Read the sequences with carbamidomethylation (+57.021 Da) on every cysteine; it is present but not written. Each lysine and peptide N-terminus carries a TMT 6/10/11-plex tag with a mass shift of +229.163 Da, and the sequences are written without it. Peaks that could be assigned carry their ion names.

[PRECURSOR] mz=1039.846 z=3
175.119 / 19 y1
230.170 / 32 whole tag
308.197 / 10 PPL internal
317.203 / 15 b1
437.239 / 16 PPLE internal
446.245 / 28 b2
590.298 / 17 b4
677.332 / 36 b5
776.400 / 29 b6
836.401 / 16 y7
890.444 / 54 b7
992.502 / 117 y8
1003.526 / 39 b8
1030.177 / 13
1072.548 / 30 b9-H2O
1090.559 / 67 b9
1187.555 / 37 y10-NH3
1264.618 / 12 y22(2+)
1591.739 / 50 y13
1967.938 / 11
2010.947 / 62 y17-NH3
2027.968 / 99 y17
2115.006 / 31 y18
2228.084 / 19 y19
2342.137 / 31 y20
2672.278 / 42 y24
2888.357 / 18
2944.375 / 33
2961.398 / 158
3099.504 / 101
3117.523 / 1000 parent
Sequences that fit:
#1 SEGSSVNLSPPLEQCVPDRGQQYQGR [90%]
Modified residues: only the fixed ones; Theoretical neutral mass: 3116.5148 Da; Cleavages seen: 12 of 25; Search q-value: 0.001; Organism: Homo sapiens

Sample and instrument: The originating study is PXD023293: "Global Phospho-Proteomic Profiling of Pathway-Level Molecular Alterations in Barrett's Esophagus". The sample was taken from Homo sapiens. Recorded for this sample: material: esophageal biopsy; multiplexed: Barrett's esophagus, paired adjacent normal and non-Barrett's control biopsies. Enzyme: trypsin. The instrument was Q Exactive HF-X. Fragments with a clear isotope pattern were recalculated as singly charged ions.